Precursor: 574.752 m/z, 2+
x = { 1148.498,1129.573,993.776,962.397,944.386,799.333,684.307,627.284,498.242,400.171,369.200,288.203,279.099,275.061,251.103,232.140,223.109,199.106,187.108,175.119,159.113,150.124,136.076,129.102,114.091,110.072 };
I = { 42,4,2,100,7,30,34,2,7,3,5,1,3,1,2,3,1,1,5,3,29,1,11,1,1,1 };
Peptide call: SVYDGEEHGR (high)
Formula: C47H69N15O19 | Intensity explained: 95% | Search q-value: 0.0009 | Measured neutral mass: 1147.489 Da
Peak labels: 175.119 -> y1, 232.140 -> y2, 369.200 -> y3, 498.242 -> y4, 627.284 -> y5, 684.307 -> y6, 799.333 -> y7, 400.171 -> y7^2+, 962.397 -> y8, 187.108 -> b2, 944.386 -> y8-H2O, 159.113 -> a2, 1148.498 -> parent, 251.103 -> int(YD-CO), 279.099 -> int(YD), 110.072 -> immonium H, 136.076 -> immonium Y

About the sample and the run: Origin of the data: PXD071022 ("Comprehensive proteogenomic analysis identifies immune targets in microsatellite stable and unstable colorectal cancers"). The sample was taken from Homo sapiens. The sample: material: primary tumor tissue (colon); clinical group: colorectal adenocarcinoma; extract: HLA class I peptides (W6/32 immunoprecipitation). Sample preparation did not include digestion with a protease. Mass spectrometer used: Orbitrap Ascend.